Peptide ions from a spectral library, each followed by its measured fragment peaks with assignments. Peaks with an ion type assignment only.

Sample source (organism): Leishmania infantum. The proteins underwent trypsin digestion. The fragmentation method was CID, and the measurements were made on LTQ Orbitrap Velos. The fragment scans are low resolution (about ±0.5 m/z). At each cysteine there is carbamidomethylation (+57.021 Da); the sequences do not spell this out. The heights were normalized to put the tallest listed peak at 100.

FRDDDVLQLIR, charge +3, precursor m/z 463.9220
265.31, 15 (y4^2);
288.27, 26 (y2);
321.87, 42 (y5^2);
374.88, 22 (b6^2);
401.31, 46 (y3);
402.40, 8 (y3 13C);
422.41, 12 (b7-H2O^2);
429.22, 13 (y7^2);
431.38, 100 (b7^2);
495.39, 73 (b8^2);
529.28, 75 (y4);
530.27, 21 (y4 13C);
551.91, 54 (b9^2);
608.42, 18 (b10^2);
642.42, 19 (y5);
748.36, 36 (b6);
749.38, 16 (b6 13C);
861.53, 10 (b7)
ID confidence: very strong, 99%

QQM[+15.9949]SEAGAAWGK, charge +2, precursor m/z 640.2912
387.23, 4 (b3-NH3);
390.32, 6 (y3);
463.17, 6 (a4);
589.30, 4 (y6);
631.50, 100 (parent-H2O^2);
660.37, 6 (y7);
661.43, 3 (y7 13C);
802.33, 5 (b8-NH3);
873.30, 4 (b9-NH3);
876.51, 4 (y9);
1059.44, 4 (b10-NH3)
ID confidence: very strong, 99%

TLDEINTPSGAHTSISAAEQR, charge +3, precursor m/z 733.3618
441.34, 17 (b4-H2O);
459.22, 12 (b4);
572.31, 8 (b5);
686.47, 5 (b6);
706.69, 45 (y14^2);
757.29, 17 (y15^2 or y7-NH3);
787.48, 8 (b7);
788.55, 4 (b7 13C);
814.27, 100 (y16^2);
870.81, 30 (y17^2);
935.31, 20 (y18^2)
ID confidence: very strong, 99%

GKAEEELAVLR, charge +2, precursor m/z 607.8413
458.32, 17 (y4);
554.45, 28 (y5-NH3);
598.98, 100 (parent-H2O^2);
700.47, 25 (y6);
701.51, 13 (y6 13C);
757.43, 18 (b7);
829.56, 30 (y7);
830.56, 20 (y7 13C);
958.64, 29 (y8);
959.67, 17 (y8 13C);
1029.61, 61 (y9);
1030.63, 42 (y9 13C)
ID confidence: very strong, 99%